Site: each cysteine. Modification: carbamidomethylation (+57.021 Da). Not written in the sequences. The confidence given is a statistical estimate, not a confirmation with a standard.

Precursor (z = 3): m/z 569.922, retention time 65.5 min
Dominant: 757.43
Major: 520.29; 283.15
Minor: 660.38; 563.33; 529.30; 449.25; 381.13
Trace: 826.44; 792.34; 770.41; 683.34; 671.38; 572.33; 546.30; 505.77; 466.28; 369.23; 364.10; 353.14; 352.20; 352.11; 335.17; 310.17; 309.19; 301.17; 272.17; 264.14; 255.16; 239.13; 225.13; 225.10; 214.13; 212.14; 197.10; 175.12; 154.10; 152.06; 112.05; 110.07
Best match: GY[+79.9663]GGRGRS[+79.9663]PPPPPPR
Estimated probability: 99%
Modified residues: phosphorylation on Y2 and phosphorylation on S8
Elemental formula: C68H108N24O24P2
Cleavages seen: 7 of 14
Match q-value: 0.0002
Order taken from the database: G1-S8
Fragment matches:
mz,ion
757.43,y7
520.29,y10-H3PO4++
563.33,y5
381.13,int GRS[+79.9663]
660.38,y6
449.25,y4-NH3
352.20,y3-NH3
466.28,y4
369.23,y3
175.12,y1
272.17,y2
546.30,y5-NH3
225.13,y4-NH3++

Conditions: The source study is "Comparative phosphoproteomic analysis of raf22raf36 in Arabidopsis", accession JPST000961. The origin of the sample is Arabidopsis thaliana. Proteolysis: trypsin. Acquisition was done on TripleTOF 5600.